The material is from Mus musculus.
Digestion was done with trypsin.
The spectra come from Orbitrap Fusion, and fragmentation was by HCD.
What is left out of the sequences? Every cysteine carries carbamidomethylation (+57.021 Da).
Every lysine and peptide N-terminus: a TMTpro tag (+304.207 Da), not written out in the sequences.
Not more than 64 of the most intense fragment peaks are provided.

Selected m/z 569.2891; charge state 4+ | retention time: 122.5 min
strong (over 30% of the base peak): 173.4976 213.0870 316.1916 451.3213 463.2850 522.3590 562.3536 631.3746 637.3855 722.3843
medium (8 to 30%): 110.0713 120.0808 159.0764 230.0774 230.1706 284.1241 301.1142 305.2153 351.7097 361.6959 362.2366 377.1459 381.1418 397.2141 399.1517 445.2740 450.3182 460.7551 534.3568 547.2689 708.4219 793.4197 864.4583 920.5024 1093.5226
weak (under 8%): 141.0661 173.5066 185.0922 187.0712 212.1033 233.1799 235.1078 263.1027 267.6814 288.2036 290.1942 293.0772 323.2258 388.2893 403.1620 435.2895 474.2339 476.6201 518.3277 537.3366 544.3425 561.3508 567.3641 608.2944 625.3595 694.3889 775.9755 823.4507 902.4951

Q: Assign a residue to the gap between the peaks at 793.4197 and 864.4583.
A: The match is alanine (A): gap 71.0386, residue mass 71.0371.

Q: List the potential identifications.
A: GTVCAANDFNPDADAK (confidence 99%)

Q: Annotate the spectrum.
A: [(120.0808, "immonium F"), (159.0764, "int DA-CO"), (185.0922, "int PD-CO"), (187.0712, "int DA"), (212.1033, "int NP"), (213.0870, "int PD"), (230.0774, "int ND"), (235.1078, "int DF-CO"), (263.1027, "int DF"), (284.1241, "int PDA"), (301.1142, "int AND"), (305.2153, "cleaved tag"), (362.2366, "b1"), (377.1459, "int NDF"), (399.1517, "int PDAD"), (435.2895, "a2"), (445.2740, "b2-H2O"), (451.3213, "y1"), (460.7551, "y6++"), (463.2850, "b2"), (522.3590, "y2"), (534.3568, "a3"), (544.3425, "b3-H2O"), (562.3536, "b3"), (637.3855, "y3"), (694.3889, "a4"), (708.4219, "y4"), (722.3843, "b4"), (793.4197, "b5"), (823.4507, "y5"), (864.4583, "b6"), (902.4951, "y6-H2O"), (920.5024, "y6"), (1093.5226, "b8")]

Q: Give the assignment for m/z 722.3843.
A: At m/z 722.3843: b4, corresponding to the first 4 residues (GTVC), charge 1+.